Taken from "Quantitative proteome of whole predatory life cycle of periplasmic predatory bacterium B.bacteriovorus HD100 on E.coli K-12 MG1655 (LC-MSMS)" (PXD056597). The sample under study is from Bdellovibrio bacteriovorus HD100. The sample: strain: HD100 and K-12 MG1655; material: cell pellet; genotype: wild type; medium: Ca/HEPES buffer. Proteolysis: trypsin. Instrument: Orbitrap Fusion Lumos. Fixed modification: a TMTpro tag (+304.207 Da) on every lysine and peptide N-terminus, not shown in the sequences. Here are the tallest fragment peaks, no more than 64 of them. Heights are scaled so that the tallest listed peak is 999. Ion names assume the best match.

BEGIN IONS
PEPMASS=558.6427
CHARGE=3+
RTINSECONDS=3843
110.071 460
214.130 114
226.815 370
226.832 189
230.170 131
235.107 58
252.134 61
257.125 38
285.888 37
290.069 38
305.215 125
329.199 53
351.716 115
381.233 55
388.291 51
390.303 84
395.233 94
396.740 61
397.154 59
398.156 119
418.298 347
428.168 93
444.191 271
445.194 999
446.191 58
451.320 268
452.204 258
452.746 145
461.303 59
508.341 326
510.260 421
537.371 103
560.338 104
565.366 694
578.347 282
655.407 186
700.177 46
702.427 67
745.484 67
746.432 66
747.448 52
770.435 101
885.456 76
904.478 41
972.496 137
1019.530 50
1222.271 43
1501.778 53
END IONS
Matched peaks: {"immonium H": 110.071, "cleaved tag": 305.215, "b3++": 351.716, "a1": 390.303, "b4++": 395.233, "b1": 418.298, "y1": 451.320, "b5++": 452.746, "y2": 508.341, "b6++": 510.260, "a2": 537.371, "b2": 565.366, "y3": 655.407, "b3": 702.427, "y4": 770.435, "y5": 885.456, "b5": 904.478, "y6": 972.496}
Possible identities: {"LFHSDDFGK": "99%"}
Bond coverage: 8 of 8
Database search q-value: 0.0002
Protein: Ribosomal RNA large subunit methyltransferase E (rlmE, Q6MN40)
Residues whose order the peaks leave open: none